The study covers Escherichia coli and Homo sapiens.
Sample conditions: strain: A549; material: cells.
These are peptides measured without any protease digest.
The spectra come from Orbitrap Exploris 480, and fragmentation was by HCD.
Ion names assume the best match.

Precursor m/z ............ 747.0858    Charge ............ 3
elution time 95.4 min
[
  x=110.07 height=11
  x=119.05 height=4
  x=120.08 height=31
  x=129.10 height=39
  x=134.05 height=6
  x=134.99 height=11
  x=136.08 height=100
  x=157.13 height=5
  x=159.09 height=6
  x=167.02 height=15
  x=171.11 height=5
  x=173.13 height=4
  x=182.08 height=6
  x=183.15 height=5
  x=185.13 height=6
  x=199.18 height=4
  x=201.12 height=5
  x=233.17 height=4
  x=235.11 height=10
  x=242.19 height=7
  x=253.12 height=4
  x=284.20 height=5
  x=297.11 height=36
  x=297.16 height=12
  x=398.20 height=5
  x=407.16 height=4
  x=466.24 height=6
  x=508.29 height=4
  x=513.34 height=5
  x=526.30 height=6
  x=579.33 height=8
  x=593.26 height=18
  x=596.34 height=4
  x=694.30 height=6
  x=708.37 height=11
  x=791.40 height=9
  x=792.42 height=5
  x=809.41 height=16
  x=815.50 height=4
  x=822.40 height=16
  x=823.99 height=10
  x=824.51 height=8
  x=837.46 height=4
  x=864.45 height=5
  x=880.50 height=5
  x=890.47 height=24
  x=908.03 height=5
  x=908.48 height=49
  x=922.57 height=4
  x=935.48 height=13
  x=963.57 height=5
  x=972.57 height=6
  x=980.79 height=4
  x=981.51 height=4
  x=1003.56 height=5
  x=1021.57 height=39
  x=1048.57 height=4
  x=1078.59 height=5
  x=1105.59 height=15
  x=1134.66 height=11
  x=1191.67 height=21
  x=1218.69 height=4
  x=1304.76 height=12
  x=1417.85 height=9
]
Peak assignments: 134.05 [y1], 297.11 [y2], 593.26 [y5], 694.30 [y6], 822.40 [y7], 935.48 [y8], 1048.57 [y9], 1105.59 [y10], 1218.69 [y11], 185.13 [b2], 466.24 [b5], 579.33 [b6], 708.37 [b7], 809.41 [b8], 908.48 [b9], 1021.57 [b10], 1134.66 [b11], 1191.67 [b12], 596.34 [b12²⁺], 1304.76 [b13], 1417.85 [b14], 823.99 [b16²⁺], 908.03 [b18²⁺], 407.16 [y3-H2O], 791.40 [b8-H2O], 890.47 [b9-H2O], 1003.56 [b10-H2O], 963.57 [b19-NH3²⁺], 157.13 [a2], 880.50 [a9], 171.11 [internal LG], 173.13 [internal LS-CO], 201.12 [internal LS], 242.19 [internal LK], 284.20 [internal ILG], 297.16 [internal PAQ], 110.07 [H immonium], 136.08 [Y immonium]
Assignment: ALSGHLETVILGLLKTPAQYD
ID confidence: almost certain
Theoretical neutral mass: 2238.2260 Da
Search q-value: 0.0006
Stretches of unproven order: A1-L2, S3-H5, P17-A18